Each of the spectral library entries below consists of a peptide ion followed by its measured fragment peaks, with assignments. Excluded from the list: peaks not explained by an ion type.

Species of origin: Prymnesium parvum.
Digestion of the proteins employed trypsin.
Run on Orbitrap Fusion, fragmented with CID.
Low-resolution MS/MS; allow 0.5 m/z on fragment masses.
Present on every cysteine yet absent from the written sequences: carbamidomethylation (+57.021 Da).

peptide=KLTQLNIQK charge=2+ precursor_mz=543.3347
224.19 5 b2-H2O
225.12 6 b2-NH3
242.22 21 b2
257.10 6 y2-H2O
275.16 9 y2
326.22 19 b3-NH3
343.23 17 b3
388.31 9 y3
502.33 28 y4
534.37 86 prec-H2O++
584.43 13 b5
615.46 18 y5
681.43 6 b6-NH3
698.43 21 b6
726.39 4 y6-NH3
743.41 14 y6
794.49 6 b7-NH3
811.53 34 b7
826.57 5 y7-H2O
844.52 100 y7
845.55 4 y7 iso1
921.58 9 b8-H2O
922.43 6 b8-H2O iso1
939.61 50 b8
940.43 7 b8 iso1
957.61 77 y8
Confidence in the match: 99%

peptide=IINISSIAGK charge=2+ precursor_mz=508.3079
199.19 26 a2
204.16 4 y2
227.21 28 b2
275.16 4 y3
341.22 14 b3
395.25 2 y8++
426.33 7 a4
454.29 16 b4
455.18 2 b4 iso1
475.32 7 y5
541.45 5 b5
562.34 29 y6
675.41 12 y7
789.45 100 y8
790.39 3 y8 iso1
812.48 4 b8
902.58 3 y9
Confidence in the match: 99%

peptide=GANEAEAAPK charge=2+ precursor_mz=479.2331
225.08 6 b3-H2O
244.21 36 y2
258.12 15 y5++
315.25 8 y3
372.21 11 b4
415.39 47 y8++
426.13 12 b5-NH3
443.11 13 b5
470.24 100 prec-H2O++
515.31 9 y5
586.34 22 y6
587.27 11 y6 iso1
714.32 18 b8
Confidence in the match: 99%

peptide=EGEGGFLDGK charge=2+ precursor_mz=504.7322
204.14 36 y2
298.16 15 b3-H2O
301.21 8 y3-H2O
319.19 50 y3
355.13 16 b4-H2O
412.20 26 b5-H2O
414.24 9 y4-H2O
432.34 49 y4
433.29 12 y4 iso1
495.73 100 prec-H2O++
559.24 42 b6-H2O
560.22 16 b6-H2O iso1
579.35 16 y5
580.25 8 y5 iso1
636.32 23 y6
672.28 27 b7-H2O
673.38 9 b7-H2O iso1
693.39 21 y7
694.22 7 y7 iso1
787.36 12 b8-H2O
Confidence in the match: 99%